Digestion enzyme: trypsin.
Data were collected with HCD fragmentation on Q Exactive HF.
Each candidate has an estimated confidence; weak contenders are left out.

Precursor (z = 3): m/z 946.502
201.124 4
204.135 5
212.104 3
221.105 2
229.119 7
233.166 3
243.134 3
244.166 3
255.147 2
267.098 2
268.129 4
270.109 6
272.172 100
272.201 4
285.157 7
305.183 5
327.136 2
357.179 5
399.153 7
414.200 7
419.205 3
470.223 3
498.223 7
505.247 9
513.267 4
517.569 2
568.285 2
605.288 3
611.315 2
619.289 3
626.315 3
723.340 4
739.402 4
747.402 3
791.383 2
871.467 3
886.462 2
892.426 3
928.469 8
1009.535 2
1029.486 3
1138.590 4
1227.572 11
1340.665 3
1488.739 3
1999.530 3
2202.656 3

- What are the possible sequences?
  {"VEQGVVKPGDEVIFLPTHTTANPCTGK": "90%"}

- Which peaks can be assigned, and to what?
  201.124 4 a2
204.135 5 y2
212.104 3 none
221.105 2 none
229.119 7 b2
233.166 3 none
243.134 3 none
244.166 3 none
255.147 2 none
267.098 2 none
268.129 4 none
270.109 6 int(PGD)
272.172 100 none
272.201 4 none
285.157 7 int(QGV)
305.183 5 y3
327.136 2 none
357.179 5 b3
399.153 7 int(PGDE)
414.200 7 b4
419.205 3 none
470.223 3 none
498.223 7 int(PGDEV)
505.247 9 y5
513.267 4 b5
517.569 2 none
568.285 2 none
605.288 3 y12-H2O²⁺
611.315 2 none
619.289 3 y6
626.315 3 none
723.340 4 none
739.402 4 none
747.402 3 none
791.383 2 y8
871.467 3 none
886.462 2 none
892.426 3 y9
928.469 8 none
1009.535 2 b10
1029.486 3 y10
1138.590 4 b11
1227.572 11 y12
1340.665 3 y13
1488.739 3 none
1999.530 3 none
2202.656 3 none